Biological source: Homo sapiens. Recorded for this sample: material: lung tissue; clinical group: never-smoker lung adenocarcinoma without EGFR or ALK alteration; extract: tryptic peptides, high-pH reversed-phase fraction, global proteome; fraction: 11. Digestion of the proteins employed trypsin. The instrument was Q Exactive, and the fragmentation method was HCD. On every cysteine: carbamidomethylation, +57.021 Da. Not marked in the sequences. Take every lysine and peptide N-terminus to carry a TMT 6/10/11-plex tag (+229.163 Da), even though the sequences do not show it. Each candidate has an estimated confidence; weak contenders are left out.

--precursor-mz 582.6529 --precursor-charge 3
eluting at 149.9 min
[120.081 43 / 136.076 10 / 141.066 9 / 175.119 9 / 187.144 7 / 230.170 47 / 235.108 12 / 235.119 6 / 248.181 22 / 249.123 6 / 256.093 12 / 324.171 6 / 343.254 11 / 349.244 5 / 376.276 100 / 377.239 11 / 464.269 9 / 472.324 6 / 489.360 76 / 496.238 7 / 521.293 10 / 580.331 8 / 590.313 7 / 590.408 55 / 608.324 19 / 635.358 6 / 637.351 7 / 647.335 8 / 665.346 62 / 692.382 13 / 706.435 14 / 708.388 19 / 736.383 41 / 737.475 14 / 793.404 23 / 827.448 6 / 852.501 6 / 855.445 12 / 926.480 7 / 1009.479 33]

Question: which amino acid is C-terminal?
That is lysine (K).

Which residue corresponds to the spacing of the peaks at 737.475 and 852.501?
The interval measures 115.026 and matches aspartate (D), residue mass 115.027.

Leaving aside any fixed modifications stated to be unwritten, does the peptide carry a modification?
No.

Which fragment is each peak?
{"y1 +K": 376.28, "y2 +L": 489.36, "y3 +T": 590.41, "y4 +F": 737.48, "y5 +D": 852.50, "b1 +F": 377.24, "b2 +S": 464.27, "b3 +G": 521.29, "b4 +S": 608.32, "b5 +G": 665.35, "b6 +A": 736.38, "b7 +G": 793.40, "b9 +TD": 1009.48, "b4-H2O": 590.31, "b5-H2O": 647.34, "a1": 349.24, "a4": 580.33, "a5": 637.35, "a6": 708.39, "int(FT)": 249.12, "Imm-F": 120.08, "tag ion": 230.17}

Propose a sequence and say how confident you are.
  FSGSGAGTDFTLK (0.99)

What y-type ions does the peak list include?
y1, y2, y3, y4 and y5.

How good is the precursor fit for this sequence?
Theory gives m/z 582.6540; the error is then -1.9 ppm.

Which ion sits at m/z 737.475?
Peak at m/z 737.475, assigned y4: the last 4 residues (FTLK), charge 1+.